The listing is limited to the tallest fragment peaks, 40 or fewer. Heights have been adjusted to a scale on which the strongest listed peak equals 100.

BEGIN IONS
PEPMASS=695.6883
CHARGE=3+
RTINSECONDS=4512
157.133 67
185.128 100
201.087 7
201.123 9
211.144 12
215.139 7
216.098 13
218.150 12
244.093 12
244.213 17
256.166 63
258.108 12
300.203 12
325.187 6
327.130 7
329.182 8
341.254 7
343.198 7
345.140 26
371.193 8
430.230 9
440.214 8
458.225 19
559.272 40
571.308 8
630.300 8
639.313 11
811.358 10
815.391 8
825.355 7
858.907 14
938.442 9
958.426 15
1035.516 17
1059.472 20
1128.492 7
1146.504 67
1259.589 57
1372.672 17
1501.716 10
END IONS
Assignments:
185.128,b2
1146.504,y10
157.133,a2
256.166,b3
1259.589,y11
559.272,y5
345.140,internal SGAE
1059.472,y9
1372.672,y12
958.426,y8
858.907,y16++
216.098,internal SGA
258.108,internal GAE
218.150,y2
811.358,y7
1501.716,y13
201.123,y2-NH3
630.300,y11++
815.391,y15++
329.182,y3-H2O
371.193,internal GAEI
343.198,internal AALS
201.087,internal AE
1128.492,y10-H2O
Candidates:
* IAALSGAEILSTFDHPDEAK - 0.99
Calculated monoisotopic mass: 2084.0426 Da | Precursor error: +0.2 ppm | Intensity explained: 78% | Backbone bonds with an ion: 13 of 19 | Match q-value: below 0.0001 | From protein: CCT-beta (EHI_103270, C4LVH2) | Residues: 324-343 | Residues the ladder does not order: I1-A2, G6-A7, D14-H15, P16-E18, A19-K20

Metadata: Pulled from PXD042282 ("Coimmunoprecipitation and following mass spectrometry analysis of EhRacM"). The sample was obtained from Entamoeba histolytica HM-1:IMSS. Sample details: strain: HM-1:IMSS; material: trophozoites; genotype: empty vector (pEhEx-HA mock); treatment: DSP crosslinking; medium: BIS medium; extract: anti-HA co-immunoprecipitation eluate. The protease used was trypsin. Mass spectrometer: Orbitrap Fusion Lumos.